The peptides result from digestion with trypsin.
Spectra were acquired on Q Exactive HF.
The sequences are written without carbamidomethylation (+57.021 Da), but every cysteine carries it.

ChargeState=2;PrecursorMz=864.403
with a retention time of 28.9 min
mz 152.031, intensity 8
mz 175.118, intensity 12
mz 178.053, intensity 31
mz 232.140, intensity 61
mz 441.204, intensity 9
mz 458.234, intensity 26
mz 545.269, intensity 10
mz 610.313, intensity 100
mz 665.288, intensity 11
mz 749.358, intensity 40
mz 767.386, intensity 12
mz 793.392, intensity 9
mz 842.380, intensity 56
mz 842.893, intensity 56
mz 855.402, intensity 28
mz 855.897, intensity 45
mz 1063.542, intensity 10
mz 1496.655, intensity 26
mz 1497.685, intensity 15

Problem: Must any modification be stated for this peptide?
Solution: No.

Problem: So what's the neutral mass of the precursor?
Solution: From (m/z − 1.00728) × 2 we get 1726.791 Da.

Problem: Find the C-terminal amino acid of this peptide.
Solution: That is arginine (R).

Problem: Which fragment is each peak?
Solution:
- 175.118: y1
- 232.140: y2
- 441.204: y4-NH3
- 458.234: y4
- 545.269: y5
- 610.313: y11++
- 665.288: b5
- 749.358: y13++
- 793.392: y7
- 855.402: precursor-H2O++
- 855.897: precursor-NH3++
- 1496.655: b13
- 1497.685: y13

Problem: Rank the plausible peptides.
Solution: TEYDRGVNTFSPEGR (99%)

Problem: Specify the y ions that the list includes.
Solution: y1, y2, y4, y5, y7, y11 and y13.

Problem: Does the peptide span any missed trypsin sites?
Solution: Cleavage was missed after R5, for a total of 1.

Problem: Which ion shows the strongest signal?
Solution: m/z 610.313: y11++, the last 11 residues (RGVNTFSPEGR), charge 2+.